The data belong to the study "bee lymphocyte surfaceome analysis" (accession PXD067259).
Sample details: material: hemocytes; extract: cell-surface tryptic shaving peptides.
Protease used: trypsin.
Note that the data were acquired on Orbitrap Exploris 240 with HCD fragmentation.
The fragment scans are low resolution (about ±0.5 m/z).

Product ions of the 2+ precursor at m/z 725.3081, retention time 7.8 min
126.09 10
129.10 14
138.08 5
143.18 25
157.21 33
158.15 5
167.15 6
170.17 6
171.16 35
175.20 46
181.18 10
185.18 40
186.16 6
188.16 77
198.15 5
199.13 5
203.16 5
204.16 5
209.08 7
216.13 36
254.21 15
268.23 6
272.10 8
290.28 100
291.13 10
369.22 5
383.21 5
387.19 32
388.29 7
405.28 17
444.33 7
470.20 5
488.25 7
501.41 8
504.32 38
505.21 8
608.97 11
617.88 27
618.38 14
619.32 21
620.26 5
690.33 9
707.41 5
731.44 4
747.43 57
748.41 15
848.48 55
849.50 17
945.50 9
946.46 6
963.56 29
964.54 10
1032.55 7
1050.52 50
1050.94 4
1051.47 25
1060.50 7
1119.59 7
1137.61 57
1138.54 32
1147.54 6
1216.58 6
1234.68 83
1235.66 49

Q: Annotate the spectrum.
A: 290.28 = y2; 1234.68 = y12; 188.16 = a2; 747.43 = y7; 1137.61 = y11; 848.48 = y8; 1050.52 = y10; 1235.66 = y12 M+1; 175.20 = y1; 504.32 = y4; 216.13 = b2; 157.21 = y1-H2O; 1138.54 = y11 M+1; 963.56 = y9; 617.88 = y12++; 619.32 = y5; 405.28 = y3; 849.50 = y8 M+1; 748.41 = y7 M+1; 608.97 = y12-H2O++; 964.54 = y9 M+1; 690.33 = y6; 945.50 = y9-H2O; 505.21 = y4 M+1; 1119.59 = y11-H2O; 1032.55 = y10-H2O; 1216.58 = y12-H2O; 198.15 = b2-H2O; 470.20 = b5-NH3; 383.21 = b4-NH3; 620.26 = y5 M+1

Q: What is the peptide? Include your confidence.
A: NTPSSDTGADVDDR
Match confidence: 99%
Not ruled out: -

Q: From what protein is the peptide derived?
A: Uncharacterized protein DDB_G0287625 (LOC552006, A0A7M7R9S6), residues 355 to 368.

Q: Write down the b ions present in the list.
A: b2.

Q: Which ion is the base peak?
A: m/z 290.28 is y2: the last 2 residues (DR), charge 1+.

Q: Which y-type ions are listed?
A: y1, y2, y3, y4, y5, y6, y7, y8, y9, y10, y11 and y12.